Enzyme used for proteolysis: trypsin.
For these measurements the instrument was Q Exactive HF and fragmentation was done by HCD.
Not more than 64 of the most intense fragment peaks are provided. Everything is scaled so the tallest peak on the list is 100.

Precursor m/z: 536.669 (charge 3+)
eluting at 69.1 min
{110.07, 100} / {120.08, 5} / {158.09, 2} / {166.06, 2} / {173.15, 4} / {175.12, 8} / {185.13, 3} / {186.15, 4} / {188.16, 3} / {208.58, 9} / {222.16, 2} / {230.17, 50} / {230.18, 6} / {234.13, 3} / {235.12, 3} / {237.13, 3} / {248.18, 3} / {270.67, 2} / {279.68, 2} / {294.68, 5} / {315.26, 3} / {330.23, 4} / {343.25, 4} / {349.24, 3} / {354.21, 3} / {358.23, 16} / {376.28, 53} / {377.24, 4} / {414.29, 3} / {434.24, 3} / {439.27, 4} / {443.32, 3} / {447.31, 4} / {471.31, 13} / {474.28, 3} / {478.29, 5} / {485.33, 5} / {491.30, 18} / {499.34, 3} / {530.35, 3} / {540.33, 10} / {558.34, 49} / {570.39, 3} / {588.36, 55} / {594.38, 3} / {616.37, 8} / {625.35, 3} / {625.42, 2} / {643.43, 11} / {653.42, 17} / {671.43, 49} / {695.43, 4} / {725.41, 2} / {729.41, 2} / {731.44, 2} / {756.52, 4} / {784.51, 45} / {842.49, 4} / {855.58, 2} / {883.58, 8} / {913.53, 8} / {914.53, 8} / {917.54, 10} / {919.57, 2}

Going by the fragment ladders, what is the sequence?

Neutral precursor mass: 1606.985 Da, from m/z 536.669 at charge 3+.

y series, read from the C-terminus, starting from water plus a proton (19.018):
y1 376.28: +357.26 = K(+229.16)
y2 491.30: +115.02 = D
y3 588.36: +97.06 = P
y4 725.41: +137.05 = H
Gap from the last y ion to MH+: 882.58 = a stretch of undetermined residues

Take a proton (1.007) as the start and read the b series from the N-terminus:
b1 358.23: +357.22 = Q with the terminal +229.16
b2 471.31: +113.08 = L/I
b3 558.34: +87.03 = S
b4 671.43: +113.09 = L/I
b5 784.51: +113.08 = L/I
b6 883.58: +99.07 = V

The match is the peptide (tmt)-QLSILVHPDK(tmt). Its calculated mass is 1606.981 Da. The mass differences alone cannot distinguish L from I.

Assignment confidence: confident
Labelled peaks: [(110.07, "Imm-H"), (230.17, "cleaved tag"), (235.12, "internal-HP"), (237.13, "internal-VH"), (294.68, "y(3)++"), (330.23, "a(1)"), (354.21, "y(4)-H2O++"), (358.23, "b(1)"), (376.28, "y(1)"), (443.32, "a(2)"), (471.31, "b(2)"), (474.28, "y(2)-NH3"), (491.30, "y(2)"), (530.35, "a(3)"), (540.33, "b(3)-H2O"), (558.34, "b(3)"), (588.36, "y(3)"), (643.43, "a(4)"), (653.42, "b(4)-H2O"), (671.43, "b(4)"), (725.41, "y(4)"), (756.52, "a(5)"), (784.51, "b(5)"), (855.58, "a(6)"), (883.58, "b(6)")]